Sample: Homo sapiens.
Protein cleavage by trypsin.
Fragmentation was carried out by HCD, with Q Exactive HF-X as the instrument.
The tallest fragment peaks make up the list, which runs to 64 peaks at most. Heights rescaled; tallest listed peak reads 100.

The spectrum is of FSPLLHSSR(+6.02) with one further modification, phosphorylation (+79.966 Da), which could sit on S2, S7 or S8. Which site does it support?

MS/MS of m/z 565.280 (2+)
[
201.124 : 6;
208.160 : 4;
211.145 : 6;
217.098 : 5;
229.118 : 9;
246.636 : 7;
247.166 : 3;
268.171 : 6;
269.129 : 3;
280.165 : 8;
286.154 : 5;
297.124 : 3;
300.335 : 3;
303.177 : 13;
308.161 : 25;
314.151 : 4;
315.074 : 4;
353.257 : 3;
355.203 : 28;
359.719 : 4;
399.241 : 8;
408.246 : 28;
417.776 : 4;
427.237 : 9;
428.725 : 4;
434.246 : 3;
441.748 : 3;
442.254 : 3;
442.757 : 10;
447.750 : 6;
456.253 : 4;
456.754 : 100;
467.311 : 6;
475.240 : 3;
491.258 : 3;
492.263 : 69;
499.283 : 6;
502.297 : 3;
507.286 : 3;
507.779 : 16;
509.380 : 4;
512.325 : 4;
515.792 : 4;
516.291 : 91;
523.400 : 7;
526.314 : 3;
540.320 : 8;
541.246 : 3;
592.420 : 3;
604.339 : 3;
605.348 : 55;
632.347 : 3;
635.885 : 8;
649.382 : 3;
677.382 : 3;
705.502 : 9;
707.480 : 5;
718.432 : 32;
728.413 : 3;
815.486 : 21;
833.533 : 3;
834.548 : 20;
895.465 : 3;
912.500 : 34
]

y4 at 492.263, y5 at 605.348 and y6 at 718.432 will fit S2 but will not fit S7. A modification at S2 accounts for y4 at 492.263, y5 at 605.348 and y6 at 718.432, whereas one at S8 does not. FS(+79.97)PLLHSSR(+6.02), with S2 as the site.

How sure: near certain, 99%
Peak annotations:
p-H3PO4++	516.291
y4	492.263
y5	605.348
y6	718.432
y3	355.203
y7++	408.246
y7	815.486
y5++	303.177
y8-H3PO4++	442.757
b4-H3PO4	427.237
b5-H3PO4	540.320
y7-H2O++	399.241
y4++	246.636
y2	268.171
PL internal	211.145
b2-H3PO4	217.098
b2	315.074
y6++	359.719
b3-H3PO4	314.151
y4-NH3	475.240
b6-H3PO4	677.382